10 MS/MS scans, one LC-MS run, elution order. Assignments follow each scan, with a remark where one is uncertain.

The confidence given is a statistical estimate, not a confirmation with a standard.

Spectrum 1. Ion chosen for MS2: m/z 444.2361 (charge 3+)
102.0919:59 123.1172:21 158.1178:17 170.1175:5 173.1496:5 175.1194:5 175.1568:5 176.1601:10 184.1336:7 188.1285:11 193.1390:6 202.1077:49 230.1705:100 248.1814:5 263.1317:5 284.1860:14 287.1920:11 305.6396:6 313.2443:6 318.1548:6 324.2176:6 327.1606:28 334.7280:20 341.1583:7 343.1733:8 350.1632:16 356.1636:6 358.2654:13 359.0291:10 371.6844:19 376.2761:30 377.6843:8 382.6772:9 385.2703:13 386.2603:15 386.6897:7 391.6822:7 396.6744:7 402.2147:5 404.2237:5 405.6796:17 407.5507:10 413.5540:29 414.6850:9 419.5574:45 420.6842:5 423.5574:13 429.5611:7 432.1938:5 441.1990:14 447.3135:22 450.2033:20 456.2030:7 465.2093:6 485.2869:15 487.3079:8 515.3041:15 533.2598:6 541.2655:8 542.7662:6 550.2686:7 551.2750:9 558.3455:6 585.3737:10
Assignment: [TMT6plex]-TVESAEAK[TMT6plex] plus a calcium ion in place of two protons (+37.947 Da), site not determined
Probability correct: 0.40
Neutral mass: 1329.686 Da
Peak assignments:
230.1705: whole tag
343.1733: y4(2+)
358.2654: y1-18
376.2761: y1
377.6843: y5-18(2+)
386.6897: y5(2+)
447.3135: y2

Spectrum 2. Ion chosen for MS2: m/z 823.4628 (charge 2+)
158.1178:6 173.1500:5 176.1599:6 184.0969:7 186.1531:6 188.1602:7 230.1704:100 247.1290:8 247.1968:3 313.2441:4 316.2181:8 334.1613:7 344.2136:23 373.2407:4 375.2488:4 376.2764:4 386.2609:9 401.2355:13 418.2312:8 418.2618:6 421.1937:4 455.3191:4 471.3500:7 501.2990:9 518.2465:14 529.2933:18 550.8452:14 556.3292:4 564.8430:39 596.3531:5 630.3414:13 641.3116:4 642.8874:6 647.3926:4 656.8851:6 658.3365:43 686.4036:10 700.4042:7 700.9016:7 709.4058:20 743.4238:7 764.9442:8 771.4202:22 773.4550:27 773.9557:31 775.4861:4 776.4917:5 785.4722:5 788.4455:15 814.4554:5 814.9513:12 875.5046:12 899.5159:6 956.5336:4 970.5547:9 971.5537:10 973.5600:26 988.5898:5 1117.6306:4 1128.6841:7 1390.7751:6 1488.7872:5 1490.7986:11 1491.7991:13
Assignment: [TMT6plex]-NGQEIK[Succinyl]PSSK[TMT6plex]
Probability correct: 0.85
Modifications: a TMT 6/10/11-plex tag on the N-terminus, succinylation on K6 and a TMT 6/10/11-plex tag on K10 | Formula: C65[13C]8H122N16[15N]2O24 | Matched intensity: 43% | Neutral mass: 1644.911 Da
Peak assignments:
230.1704: whole tag
316.2181: a1
344.2136: b1
373.2407: a2
376.2764: y1
401.2355: b2
501.2990: a3
529.2933: b3
630.3414: a4
641.3116: b4-17
647.3926: y4
658.3365: b4
743.4238: a5
771.4202: b5
814.4554: parent-18(2+)
814.9513: parent-17(2+)
875.5046: y5
971.5537: y6-17
988.5898: y6
1117.6306: y7

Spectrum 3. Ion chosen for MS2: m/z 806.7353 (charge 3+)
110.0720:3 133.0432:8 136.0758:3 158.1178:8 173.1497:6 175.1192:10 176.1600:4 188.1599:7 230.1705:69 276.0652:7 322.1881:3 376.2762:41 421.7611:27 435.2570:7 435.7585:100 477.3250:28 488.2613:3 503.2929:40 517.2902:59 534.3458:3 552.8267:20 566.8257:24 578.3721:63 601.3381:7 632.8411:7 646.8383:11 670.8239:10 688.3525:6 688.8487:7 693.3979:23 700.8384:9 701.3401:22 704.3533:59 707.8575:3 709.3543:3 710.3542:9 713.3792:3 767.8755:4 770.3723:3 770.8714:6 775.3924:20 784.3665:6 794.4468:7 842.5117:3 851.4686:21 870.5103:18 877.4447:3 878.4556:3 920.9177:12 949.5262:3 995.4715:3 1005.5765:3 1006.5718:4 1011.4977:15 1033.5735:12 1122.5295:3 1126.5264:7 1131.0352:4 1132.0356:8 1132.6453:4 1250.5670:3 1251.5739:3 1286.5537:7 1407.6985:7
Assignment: [TMT6plex]-D[Dehydrated]K[TMT6plex]GEYVC[Carbamidomethyl]DC[Carbamidomethyl]GTDTTK[TMT6plex]
Probability correct: 0.80
Other contenders: [TMT6plex]-DK[TMT6plex]GE[Dehydrated]YVC[Carbamidomethyl]DC[Carbamidomethyl]GTDTTK[TMT6plex] (0.10)
Neutral mass: 2417.184 Da
Peak assignments (first sequence):
133.0432: imm(C(cam))
136.0758: imm(Y)
230.1705: whole tag
276.0652: int. C[Carbamidomethyl]D
376.2762: y1
435.7585: b4(2+)
477.3250: y2
517.2902: b5(2+)
566.8257: b6(2+)
578.3721: y3
646.8383: b7(2+)
693.3979: y4
704.3533: b8(2+)
784.3665: b9(2+)
794.4468: y5
842.5117: a4
851.4686: y6
870.5103: b4
920.9177: b12(2+)
1005.5765: a5
1011.4977: y7
1033.5735: b5
1126.5264: y8
1132.6453: b6
1286.5537: y9
1407.6985: b8

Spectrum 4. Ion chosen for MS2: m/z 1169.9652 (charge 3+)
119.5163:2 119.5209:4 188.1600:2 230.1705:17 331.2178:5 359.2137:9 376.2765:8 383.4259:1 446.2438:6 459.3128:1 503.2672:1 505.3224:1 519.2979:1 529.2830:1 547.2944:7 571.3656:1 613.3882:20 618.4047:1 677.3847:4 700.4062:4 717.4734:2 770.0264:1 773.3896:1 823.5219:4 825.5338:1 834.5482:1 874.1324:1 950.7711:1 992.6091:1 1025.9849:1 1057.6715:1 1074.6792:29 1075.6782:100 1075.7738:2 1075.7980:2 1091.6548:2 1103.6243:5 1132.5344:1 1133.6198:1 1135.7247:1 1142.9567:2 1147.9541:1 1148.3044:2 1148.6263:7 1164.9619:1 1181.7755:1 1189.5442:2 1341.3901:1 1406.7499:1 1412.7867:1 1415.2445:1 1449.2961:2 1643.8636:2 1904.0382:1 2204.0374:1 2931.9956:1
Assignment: [TMT6plex]-ESTPETEEGAPTTSEEK[TMT6plex]K[TMT6plex]PIP[Oxidation]GMK[TMT6plex] at M+2
Probability correct: 0.60
Other contenders: [TMT6plex]-ESTPETEEGAPTTSEEK[TMT6plex]K[TMT6plex]PIPGM[Oxidation]K[TMT6plex] at M+2 (0.30)
Neutral mass: 3506.874 Da (M+2 peak)
Peak assignments (first sequence):
230.1705: whole tag
331.2178: a1
359.2137: b1
376.2765: y1
446.2438: b2
519.2979: a3
529.2830: b3-18
547.2944: b3
677.3847: y4
773.3896: b5
1132.5344: b8
1189.5442: b9
1406.7499: b20-17(2+)
1415.2445: b20(2+)

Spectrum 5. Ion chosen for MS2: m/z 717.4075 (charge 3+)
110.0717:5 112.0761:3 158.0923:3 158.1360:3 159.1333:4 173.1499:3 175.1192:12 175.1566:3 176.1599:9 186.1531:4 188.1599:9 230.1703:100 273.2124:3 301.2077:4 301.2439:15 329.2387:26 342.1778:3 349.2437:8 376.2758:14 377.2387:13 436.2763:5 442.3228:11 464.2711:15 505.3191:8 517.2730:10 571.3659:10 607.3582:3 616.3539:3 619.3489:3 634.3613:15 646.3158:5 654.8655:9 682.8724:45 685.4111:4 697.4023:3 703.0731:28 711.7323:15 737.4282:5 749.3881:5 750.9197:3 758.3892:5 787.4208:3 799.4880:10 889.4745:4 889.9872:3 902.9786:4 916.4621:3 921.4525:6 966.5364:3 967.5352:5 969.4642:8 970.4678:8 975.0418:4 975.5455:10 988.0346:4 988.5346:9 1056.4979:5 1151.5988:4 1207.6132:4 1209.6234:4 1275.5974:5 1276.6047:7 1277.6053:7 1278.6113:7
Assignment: [TMT6plex]-VIEN[Deamidated]RAMK[TMT6plex]DEEK[TMT6plex]
Probability correct: 0.70
Other contenders: [TMT6plex]-VIENRAMK[TMT6plex]DEEK[TMT6plex] at M+1 (0.20)
Neutral mass: 2149.201 Da
Peak assignments (first sequence):
230.1703: whole tag
301.2439: a1
329.2387: b1
376.2758: y1
442.3228: b2
505.3191: y2
571.3659: b3
616.3539: y3-18
619.3489: y6(2+)
634.3613: y3
654.8655: y7(2+)
711.7323: parent-17(3+)
749.3881: y4
902.9786: y11-17(2+)

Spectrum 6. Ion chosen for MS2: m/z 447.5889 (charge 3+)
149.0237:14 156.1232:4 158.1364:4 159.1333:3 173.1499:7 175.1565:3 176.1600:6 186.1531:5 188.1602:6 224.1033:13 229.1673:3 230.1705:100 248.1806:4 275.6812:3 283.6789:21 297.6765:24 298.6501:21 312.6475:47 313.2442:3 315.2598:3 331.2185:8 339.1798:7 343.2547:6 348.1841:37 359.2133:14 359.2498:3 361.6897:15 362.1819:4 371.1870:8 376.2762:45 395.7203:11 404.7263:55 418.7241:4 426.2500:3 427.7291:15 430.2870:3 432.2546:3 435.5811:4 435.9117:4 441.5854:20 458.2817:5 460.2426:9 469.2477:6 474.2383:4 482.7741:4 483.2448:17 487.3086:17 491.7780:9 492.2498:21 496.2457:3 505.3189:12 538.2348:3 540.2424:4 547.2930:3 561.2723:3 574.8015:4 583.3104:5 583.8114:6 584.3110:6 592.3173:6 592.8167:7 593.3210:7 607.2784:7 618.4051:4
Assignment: no reliable match
Neutral mass: 1339.745 Da

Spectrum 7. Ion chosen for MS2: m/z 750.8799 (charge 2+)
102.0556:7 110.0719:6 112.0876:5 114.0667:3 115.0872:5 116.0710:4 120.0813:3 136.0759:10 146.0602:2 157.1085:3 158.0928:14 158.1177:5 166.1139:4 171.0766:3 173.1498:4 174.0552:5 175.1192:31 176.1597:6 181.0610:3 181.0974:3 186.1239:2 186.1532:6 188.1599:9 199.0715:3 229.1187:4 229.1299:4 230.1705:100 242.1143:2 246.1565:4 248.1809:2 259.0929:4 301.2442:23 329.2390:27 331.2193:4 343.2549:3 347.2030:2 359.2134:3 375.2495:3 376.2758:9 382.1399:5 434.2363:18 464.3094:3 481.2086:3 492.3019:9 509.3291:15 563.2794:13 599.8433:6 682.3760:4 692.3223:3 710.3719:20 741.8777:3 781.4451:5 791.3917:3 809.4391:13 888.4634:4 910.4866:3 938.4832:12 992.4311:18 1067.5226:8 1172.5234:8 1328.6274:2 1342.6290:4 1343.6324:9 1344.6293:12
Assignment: [TMT6plex]-VYW[Dioxidation]VEESTAR
Probability correct: 0.90
Modifications: a TMT 6/10/11-plex tag on the N-terminus and dioxidation on W3 | Formula: C64[13C]4H102N15[15N]O22 | Matched intensity: 72% | Neutral mass: 1499.745 Da
Peak assignments:
102.0556: imm(E)
112.0876: imm(R-17)
136.0759: imm(Y)
157.1085: y1-18
158.0928: y1-17
175.1192: y1
229.1187: int. VE
229.1299: y2-17
230.1705: whole tag
246.1565: y2
259.0929: int. EE
301.2442: a1
329.2390: b1
347.2030: y3
382.1399: int. YW[Dioxidation]
434.2363: y4
464.3094: a2
481.2086: int. YW[Dioxidation]V
492.3019: b2
563.2794: y5
682.3760: a3
692.3223: y6
710.3719: b3
741.8777: parent-18(2+)
781.4451: a4
791.3917: y7
809.4391: b4
910.4866: a5
938.4832: b5
992.4311: y8-17
1067.5226: b6
1172.5234: y9

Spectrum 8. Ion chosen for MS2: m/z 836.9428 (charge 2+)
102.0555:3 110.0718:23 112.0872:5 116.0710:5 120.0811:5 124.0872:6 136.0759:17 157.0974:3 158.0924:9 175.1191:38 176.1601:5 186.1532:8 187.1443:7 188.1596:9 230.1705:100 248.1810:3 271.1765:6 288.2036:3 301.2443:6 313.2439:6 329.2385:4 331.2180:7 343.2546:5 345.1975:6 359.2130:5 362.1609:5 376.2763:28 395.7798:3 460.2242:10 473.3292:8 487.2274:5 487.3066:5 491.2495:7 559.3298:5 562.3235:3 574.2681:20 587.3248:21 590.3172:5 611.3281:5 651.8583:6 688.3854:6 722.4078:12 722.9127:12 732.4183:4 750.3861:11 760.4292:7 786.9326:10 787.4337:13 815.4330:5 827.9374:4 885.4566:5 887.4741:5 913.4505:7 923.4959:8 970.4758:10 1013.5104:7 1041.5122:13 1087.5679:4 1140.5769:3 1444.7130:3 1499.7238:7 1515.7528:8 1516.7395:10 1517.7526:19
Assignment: [TMT6plex]-EK[Succinyl]YYGAVGSTLR
Probability correct: 0.90
Modifications: a TMT 6/10/11-plex tag on the N-terminus and succinylation on K2 | Formula: C72[13C]4H118N17[15N]O24 | Matched intensity: 47% | Neutral mass: 1671.871 Da
Peak assignments:
102.0555: imm(E)
112.0872: imm(R-17)
136.0759: imm(Y)
158.0924: y1-17
175.1191: y1
230.1705: whole tag
271.1765: y2-17
288.2036: y2
331.2180: a1
359.2130: b1
559.3298: a2
587.3248: b2
750.3861: b3
760.4292: y8
827.9374: parent-18(2+)
885.4566: a4
913.4505: b4
923.4959: y9
970.4758: b5
1013.5104: a6
1041.5122: b6
1140.5769: b7

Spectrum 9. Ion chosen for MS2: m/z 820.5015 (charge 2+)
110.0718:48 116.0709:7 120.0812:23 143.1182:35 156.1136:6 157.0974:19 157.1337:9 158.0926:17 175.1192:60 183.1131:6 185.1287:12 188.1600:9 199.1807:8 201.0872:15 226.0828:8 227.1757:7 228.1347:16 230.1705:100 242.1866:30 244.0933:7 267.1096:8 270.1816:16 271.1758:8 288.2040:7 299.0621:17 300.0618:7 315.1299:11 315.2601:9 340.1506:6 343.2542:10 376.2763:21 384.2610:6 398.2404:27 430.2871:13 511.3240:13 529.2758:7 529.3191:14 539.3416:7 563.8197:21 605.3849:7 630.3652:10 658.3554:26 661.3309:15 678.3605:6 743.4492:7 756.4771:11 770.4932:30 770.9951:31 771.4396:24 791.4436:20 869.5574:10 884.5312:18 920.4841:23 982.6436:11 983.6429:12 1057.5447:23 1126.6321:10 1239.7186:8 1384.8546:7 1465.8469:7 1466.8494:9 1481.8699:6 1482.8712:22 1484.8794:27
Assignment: [TMT6plex]-AK[Succinyl]ELLGQGLLLR
Probability correct: 0.90
Modifications: a TMT 6/10/11-plex tag on the N-terminus and succinylation on K2 | Formula: C71[13C]4H131N18[15N]O21 | Matched intensity: 36% | Neutral mass: 1638.988 Da
Peak assignments:
158.0926: y1-17
175.1192: y1
230.1705: whole tag
271.1758: y2-17
288.2040: y2
384.2610: y3-17
529.3191: b2
563.8197: b8(2+)
630.3652: a3
658.3554: b3
743.4492: a4
756.4771: y7
771.4396: b4
869.5574: y8
884.5312: b5
982.6436: y9
983.6429: y9 isotope
1126.6321: b8
1239.7186: b9

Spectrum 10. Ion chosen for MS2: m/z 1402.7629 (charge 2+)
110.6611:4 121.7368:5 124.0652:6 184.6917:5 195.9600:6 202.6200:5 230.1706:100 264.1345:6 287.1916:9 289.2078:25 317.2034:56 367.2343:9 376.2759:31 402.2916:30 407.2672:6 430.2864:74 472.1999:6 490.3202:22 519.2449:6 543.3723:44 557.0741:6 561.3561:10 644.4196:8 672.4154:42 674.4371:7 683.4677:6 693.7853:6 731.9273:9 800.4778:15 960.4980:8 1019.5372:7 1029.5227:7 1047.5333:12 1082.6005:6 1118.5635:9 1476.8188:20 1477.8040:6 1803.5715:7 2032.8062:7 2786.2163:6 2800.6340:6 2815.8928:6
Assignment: [TMT6plex]-SLIEQC[Carbamidomethyl]SAPLPPSIFMELANK[TMT6plex] at M+1
Probability correct: 0.99
Modifications: a TMT 6/10/11-plex tag on the N-terminus, carbamidomethylation on C6 and a TMT 6/10/11-plex tag on K21 | Formula: C120[13C]8H209N27[15N]2O36S2 | Matched intensity: 76% | Neutral mass: 2803.511 Da (M+1 peak)
Peak assignments:
230.1706: whole tag
289.2078: a1
317.2034: b1
376.2759: y1
402.2916: a2
430.2864: b2
490.3202: y2
543.3723: b3
561.3561: y3
644.4196: a4
672.4154: b4
674.4371: y4
800.4778: b5
960.4980: b6
1019.5372: a7
1029.5227: b7-18
1047.5333: b7
1118.5635: b8

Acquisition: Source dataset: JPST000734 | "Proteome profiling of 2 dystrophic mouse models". Sample origin: Mus musculus. Experimental condition: strain: C57BL/6 background; material: tibialis anterior muscle; health: mixed: healthy and Duchenne muscular dystrophy models; time: 16 weeks of age; multiplexed genotypes: wild type, mdx, mdx52 (3 mice each); fraction: IEF fraction 50. Proteolysis: trypsin. The instrument was Q Exactive, and the fragmentation method was HCD.